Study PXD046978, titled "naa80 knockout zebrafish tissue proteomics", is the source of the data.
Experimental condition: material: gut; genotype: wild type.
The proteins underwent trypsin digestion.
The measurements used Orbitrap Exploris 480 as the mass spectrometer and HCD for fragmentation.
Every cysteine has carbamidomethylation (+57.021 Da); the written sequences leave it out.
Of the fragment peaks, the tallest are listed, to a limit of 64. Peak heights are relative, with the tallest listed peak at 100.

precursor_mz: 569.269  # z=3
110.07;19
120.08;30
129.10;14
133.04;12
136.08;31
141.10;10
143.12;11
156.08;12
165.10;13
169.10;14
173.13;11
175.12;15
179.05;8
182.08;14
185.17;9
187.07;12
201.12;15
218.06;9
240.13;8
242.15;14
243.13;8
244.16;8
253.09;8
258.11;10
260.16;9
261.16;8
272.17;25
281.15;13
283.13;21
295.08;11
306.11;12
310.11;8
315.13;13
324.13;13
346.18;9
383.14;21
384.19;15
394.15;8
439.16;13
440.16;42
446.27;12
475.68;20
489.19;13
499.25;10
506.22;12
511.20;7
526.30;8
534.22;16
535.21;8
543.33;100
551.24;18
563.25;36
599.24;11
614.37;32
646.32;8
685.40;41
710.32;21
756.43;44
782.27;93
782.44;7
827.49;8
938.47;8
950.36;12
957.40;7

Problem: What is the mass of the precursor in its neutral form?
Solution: 1704.785 Da; that is (m/z − 1.00728) times 3.

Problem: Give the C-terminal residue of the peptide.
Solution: Arginine, R.

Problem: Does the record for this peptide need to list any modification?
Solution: Yes (oxidation on M1 and oxidation on M2).

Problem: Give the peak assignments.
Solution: 175.12 = y_1 +R | 446.27 = y_4 +GTI | 543.33 = y_5 +P | 272.17 = y_5++ | 614.37 = y_6 +A | 685.40 = y_7 +A | 756.43 = y_8 +A | 295.08 = b_2 +M(+15.99)M(+15.99) | 394.15 = b_3 +V | 782.27 = b_7 | 950.36 = b_9 +PA | 526.30 = y_5-NH3 | 957.40 = b_10-CH4SO | 240.13 = internal PAA

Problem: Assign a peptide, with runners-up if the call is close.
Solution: M(+15.99)M(+15.99)VGDTDPAAAAPGTIR
Estimated confidence: 99%
Other possibilities: -

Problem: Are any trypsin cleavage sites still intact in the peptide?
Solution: No.

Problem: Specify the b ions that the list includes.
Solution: b2, b3, b7 and b9.

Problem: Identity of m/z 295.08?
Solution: m/z 295.08 represents b_2, namely the first 2 residues (MM), charge 1+.